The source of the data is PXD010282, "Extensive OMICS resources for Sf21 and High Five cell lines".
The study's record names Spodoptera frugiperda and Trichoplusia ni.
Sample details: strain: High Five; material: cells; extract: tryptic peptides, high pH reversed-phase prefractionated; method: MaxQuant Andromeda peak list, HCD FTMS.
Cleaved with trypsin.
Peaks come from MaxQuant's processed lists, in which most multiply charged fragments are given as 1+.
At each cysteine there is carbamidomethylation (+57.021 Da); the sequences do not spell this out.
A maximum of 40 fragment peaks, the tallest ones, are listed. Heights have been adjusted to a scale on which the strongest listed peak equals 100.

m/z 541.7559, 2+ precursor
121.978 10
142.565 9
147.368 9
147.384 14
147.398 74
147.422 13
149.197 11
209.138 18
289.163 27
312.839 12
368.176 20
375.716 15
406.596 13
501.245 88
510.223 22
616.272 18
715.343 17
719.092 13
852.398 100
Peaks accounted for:
289.163 y3
501.245 y5
616.272 y6
715.343 y7
852.398 y8
368.176 b3
Hits: {"MVHVDPDGGR": "99%"}
Precursor mass error: -0.2 ppm | Share of listed intensity explained: 54% | Bond coverage: 5 of 9 | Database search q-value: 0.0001 | Residues the ladder does not order: M1-V2, P6-D7, G8-R10